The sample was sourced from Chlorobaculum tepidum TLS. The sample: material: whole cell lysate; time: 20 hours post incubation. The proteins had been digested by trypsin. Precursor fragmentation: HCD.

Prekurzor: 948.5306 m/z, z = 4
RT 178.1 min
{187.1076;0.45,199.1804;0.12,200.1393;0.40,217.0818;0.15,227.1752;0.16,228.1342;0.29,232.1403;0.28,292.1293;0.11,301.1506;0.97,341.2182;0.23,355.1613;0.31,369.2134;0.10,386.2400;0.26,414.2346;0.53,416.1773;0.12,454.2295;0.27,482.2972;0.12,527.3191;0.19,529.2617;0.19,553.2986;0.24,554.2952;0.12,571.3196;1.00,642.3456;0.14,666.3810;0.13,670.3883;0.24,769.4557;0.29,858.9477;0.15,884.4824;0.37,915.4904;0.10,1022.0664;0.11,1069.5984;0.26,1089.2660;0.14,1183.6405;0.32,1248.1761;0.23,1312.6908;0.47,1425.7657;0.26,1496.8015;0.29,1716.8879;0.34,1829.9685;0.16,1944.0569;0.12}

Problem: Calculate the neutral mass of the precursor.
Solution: 3790.093 Da; that is (m/z − 1.00728) times 4.

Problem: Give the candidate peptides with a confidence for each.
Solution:
1. SVNILISEAQLKPEQVVILGYAIENGKDVVPLEGR: near certain

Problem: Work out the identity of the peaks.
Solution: 571.3196 y5 | 301.1506 b3 | 414.2346 b4 | 1312.6908 y12 | 187.1076 b2 | 200.1393 int(NI-28) | 884.4824 y8 | 1716.8879 y16 | 1183.6405 y11 | 355.1613 int(PEQ) | 769.4557 y7 | 1496.8015 y14 | 228.1342 int(NI) | 232.1403 y2 | 454.2295 int(PEQV) | 1069.5984 y10 | 1425.7657 y13 | 386.2400 a4 | 553.2986 int(PEQVV) | 670.3883 y6 | 341.2182 int(NIL) | 1248.1761 y23^2 | 527.3191 b5 | 1829.9685 y17 | 227.1752 int(IL) | 217.0818 int(SE) | 858.9477 y16^2 | 666.3810 int(PEQVVI) | 554.2952 y5-17 | 199.1804 int(IL-28) | 416.1773 int(SEAQ) | 292.1293 int(GYA) | 915.4904 y17^2

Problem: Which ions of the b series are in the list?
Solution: b2, b3, b4 and b5.

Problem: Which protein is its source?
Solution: Hydrogenase, iron-sulfur binding protein, putative (CT1248, Q8KD09), residues 86 to 120.

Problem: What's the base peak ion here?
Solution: The peak at m/z 571.3196 comes from y5, that is, the last 5 residues (PLEGR), charge 1+.